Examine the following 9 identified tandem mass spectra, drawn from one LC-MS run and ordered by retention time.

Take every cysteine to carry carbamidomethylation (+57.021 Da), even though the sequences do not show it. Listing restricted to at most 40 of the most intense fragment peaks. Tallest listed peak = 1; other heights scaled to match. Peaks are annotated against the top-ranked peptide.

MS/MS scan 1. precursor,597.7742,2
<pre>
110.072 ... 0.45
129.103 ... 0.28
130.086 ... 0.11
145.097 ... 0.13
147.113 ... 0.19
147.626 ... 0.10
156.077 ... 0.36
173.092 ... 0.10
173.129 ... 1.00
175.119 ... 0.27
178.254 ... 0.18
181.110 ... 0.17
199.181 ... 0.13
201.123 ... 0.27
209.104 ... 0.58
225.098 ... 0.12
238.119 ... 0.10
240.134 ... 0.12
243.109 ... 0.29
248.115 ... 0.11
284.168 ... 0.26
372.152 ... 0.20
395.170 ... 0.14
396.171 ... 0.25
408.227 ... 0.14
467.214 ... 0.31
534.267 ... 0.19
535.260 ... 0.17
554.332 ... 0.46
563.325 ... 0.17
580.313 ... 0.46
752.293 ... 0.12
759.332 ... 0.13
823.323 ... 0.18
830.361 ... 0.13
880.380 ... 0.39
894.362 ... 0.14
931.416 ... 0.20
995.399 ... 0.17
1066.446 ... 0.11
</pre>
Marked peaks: 175.12 y1, 880.38 y8, 1066.45 y10
Top candidate: KGEPGSGDYER (90%)

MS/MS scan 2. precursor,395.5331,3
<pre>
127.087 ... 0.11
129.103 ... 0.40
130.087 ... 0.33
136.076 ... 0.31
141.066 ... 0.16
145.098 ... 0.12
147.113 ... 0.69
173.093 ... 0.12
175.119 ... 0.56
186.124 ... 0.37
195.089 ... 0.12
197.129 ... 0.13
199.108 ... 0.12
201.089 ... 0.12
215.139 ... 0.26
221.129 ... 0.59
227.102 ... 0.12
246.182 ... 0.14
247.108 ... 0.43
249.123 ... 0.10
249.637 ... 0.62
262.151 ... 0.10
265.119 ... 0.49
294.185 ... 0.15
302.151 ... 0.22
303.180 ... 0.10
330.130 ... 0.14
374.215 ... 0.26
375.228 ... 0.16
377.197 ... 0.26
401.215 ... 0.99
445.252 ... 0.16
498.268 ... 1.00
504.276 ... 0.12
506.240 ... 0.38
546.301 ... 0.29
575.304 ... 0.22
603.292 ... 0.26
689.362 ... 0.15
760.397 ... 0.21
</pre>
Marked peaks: 175.12 y1, 262.15 y2, 504.28 y4, 689.36 y6, 760.40 y7
Top candidate: MVGHAGQEISR (90%)
Probably co-isolated: EITAAGAR (2+), giving 303.18 y3, 374.22 y4, 445.25 y5, 546.30 y6

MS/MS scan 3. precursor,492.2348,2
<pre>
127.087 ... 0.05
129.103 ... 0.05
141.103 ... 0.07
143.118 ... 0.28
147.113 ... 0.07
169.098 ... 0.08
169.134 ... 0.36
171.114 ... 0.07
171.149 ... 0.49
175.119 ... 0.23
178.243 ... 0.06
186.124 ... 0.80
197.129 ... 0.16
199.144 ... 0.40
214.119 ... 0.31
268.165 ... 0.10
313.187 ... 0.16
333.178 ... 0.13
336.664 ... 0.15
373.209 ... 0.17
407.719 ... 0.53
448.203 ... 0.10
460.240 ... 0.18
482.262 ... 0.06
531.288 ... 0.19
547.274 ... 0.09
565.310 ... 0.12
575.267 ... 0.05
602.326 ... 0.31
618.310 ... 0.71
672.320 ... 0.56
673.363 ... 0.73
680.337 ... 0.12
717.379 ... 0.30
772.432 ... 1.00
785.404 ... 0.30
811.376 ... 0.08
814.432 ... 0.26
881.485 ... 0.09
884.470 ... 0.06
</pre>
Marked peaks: 175.12 y1, 565.31 y5, 680.34 y6, 811.38 y7, 448.20 y8-NH3++
Top candidate: ATMDGYAVR (90%)
Probably co-isolated: VVLPDSPEK (2+), giving 147.11 y1, 199.14 b2, 373.21 y3, 460.24 y4, 575.27 y5, 672.32 y6, 785.40 y7, 884.47 y8

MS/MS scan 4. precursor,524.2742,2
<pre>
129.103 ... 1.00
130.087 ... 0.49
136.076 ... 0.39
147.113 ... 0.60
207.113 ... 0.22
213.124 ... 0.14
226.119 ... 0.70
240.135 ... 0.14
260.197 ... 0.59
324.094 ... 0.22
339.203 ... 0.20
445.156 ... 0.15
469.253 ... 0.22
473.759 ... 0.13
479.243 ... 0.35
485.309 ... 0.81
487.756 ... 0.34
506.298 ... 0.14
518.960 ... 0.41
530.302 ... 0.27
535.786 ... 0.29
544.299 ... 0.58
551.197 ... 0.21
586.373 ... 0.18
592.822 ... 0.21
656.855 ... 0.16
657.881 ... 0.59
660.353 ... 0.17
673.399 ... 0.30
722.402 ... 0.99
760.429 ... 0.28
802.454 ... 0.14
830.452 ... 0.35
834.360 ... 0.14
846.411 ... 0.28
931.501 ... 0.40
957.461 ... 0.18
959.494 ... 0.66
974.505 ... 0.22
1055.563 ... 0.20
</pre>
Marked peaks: 586.37 y6, 673.40 y7, 760.43 y8, 959.49 y10-NH3
Top candidate: ADTSSGLAGIR (90%)

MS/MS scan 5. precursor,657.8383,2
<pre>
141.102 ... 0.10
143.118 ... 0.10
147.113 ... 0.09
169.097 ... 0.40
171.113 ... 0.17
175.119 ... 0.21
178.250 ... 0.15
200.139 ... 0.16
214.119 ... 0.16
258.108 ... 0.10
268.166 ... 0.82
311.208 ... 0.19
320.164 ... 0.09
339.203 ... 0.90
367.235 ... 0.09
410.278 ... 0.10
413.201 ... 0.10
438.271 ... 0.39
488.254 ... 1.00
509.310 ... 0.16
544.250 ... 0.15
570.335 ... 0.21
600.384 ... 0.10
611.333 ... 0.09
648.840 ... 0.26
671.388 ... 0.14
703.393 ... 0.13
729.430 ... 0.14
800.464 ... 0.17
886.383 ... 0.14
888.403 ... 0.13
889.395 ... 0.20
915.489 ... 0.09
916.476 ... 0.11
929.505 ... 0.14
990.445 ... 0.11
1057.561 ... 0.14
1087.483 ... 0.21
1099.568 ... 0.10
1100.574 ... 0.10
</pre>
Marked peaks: 175.12 y1, 600.38 y5, 729.43 y6, 800.46 y7, 929.51 y8, 1057.56 y9, 258.11 b2
Top candidate: QEQEAELAQIR (99%)

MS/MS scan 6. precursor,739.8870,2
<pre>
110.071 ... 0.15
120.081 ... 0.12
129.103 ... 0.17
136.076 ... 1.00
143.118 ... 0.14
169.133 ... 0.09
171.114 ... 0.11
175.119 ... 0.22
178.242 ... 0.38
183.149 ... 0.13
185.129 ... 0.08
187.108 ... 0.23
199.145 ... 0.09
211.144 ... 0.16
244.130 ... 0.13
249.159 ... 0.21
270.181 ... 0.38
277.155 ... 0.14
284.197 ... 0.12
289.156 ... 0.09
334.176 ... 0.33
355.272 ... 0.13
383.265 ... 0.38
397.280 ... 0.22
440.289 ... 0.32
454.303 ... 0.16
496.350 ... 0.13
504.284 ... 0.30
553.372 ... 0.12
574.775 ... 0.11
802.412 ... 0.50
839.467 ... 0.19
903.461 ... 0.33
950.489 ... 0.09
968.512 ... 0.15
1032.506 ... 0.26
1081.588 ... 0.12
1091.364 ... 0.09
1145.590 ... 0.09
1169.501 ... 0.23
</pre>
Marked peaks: 504.28 y4, 802.41 y7, 903.46 y8, 1032.51 y9, 1145.59 y10, 171.11 b2, 334.18 b3, 129.10 y1-H2O, 440.29 y4-CH4SO, 839.47 y8-CH4SO, 968.51 y9-CH4SO, 1081.59 y10-CH4SO, 143.12 a2, 136.08 Y immonium
Top candidate: GLYLETPSNPLM[+15.9949]K (90%)

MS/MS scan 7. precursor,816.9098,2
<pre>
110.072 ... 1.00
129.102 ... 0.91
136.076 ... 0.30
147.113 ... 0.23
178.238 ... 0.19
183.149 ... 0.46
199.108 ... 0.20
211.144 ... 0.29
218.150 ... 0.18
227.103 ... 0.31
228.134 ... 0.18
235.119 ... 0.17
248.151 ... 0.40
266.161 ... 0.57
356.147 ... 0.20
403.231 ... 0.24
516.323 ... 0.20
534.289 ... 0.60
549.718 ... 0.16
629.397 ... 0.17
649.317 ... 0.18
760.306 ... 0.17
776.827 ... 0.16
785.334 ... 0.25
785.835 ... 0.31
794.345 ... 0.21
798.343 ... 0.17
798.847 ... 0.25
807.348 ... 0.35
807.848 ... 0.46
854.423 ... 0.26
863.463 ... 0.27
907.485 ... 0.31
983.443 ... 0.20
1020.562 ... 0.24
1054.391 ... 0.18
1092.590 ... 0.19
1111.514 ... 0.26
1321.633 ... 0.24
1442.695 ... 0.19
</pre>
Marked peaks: 147.11 y1, 907.49 y8, 1020.56 y9, 227.10 b2, 356.15 b3, 129.10 y1-H2O, 199.11 a2
Top candidate: PEEEQLTFEAALQK (90%)

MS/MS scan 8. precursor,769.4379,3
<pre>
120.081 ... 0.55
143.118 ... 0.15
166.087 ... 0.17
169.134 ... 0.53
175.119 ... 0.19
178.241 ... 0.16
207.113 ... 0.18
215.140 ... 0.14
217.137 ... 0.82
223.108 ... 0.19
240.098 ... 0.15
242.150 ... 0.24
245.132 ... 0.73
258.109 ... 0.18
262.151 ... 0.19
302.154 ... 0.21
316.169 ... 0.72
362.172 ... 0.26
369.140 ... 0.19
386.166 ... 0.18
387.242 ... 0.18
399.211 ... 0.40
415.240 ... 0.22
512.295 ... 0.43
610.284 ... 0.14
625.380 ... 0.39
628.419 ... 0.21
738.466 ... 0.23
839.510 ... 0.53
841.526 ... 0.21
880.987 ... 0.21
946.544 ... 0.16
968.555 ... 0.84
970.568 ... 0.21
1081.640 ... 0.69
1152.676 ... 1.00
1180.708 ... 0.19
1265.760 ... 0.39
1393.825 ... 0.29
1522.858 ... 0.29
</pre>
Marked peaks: 175.12 y1, 262.15 y2, 399.21 y3, 512.30 y4, 625.38 y5, 738.47 y6, 839.51 y7, 968.56 y8, 1081.64 y9, 1152.68 y10, 1265.76 y11, 1393.83 y12, 1522.86 y13, 946.54 y16++, 245.13 b2, 316.17 b3, 415.24 b4, 880.99 y15-H2O++, 217.14 a2, 387.24 a4, 215.14 int TL, 240.10 int QE-H2O, 242.15 int LQ, 258.11 int QE, 302.15 int MAV, 386.17 int QQE
Top candidate: IMAVLQQEQLAIETLLLHSR (99%)

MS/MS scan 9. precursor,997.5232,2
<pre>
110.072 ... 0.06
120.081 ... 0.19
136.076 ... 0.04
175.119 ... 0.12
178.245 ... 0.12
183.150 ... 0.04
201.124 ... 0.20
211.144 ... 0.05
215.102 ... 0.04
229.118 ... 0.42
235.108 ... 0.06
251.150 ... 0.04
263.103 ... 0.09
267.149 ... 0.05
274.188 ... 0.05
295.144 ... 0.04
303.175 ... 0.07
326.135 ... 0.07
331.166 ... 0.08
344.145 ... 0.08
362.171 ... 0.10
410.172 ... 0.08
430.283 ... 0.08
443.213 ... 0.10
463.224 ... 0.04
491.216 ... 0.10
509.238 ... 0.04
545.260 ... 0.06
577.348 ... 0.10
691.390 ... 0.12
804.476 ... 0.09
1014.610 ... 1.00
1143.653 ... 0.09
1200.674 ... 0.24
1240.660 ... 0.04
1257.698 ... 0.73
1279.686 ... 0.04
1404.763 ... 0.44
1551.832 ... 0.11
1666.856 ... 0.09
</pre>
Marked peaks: 175.12 y1, 274.19 y2, 577.35 y5, 691.39 y6, 804.48 y7, 1014.61 y9, 1143.65 y10, 1200.67 y11, 1257.70 y12, 1404.76 y13, 1551.83 y14, 1666.86 y15, 229.12 b2, 443.21 b4, 1240.66 y12-NH3, 201.12 a2, 183.15 int PL-CO, 211.14 int PL, 215.10 int VD, 235.11 int DF-CO, 263.10 int DF, 267.15 int FF-CO, 295.14 int FF, 326.14 int EVD-H2O, 344.15 int EVD, 362.17 int VDF, 410.17 int DFF, 491.22 int EVDF, 509.24 int VDFF, 120.08 F immonium
Top candidate: VEVDFFGGEPLLNFGVVR (99%)

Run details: Sample origin: Moorella thermoacetica ATCC 39073. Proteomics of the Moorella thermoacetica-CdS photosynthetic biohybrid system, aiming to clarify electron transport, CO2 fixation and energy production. Proteins extracted with 1% SDS and 8 M urea, sonicated, trypsin digested, C18 spin column cleanup; EASY-nano-LC 1200 coupled to Orbitrap Fusion Lumos, DDA, label-free. Sample details: strain: ATCC 39073. Protein digestion was performed with trypsin. Recorded with HCD fragmentation (instrument: Orbitrap Fusion Lumos).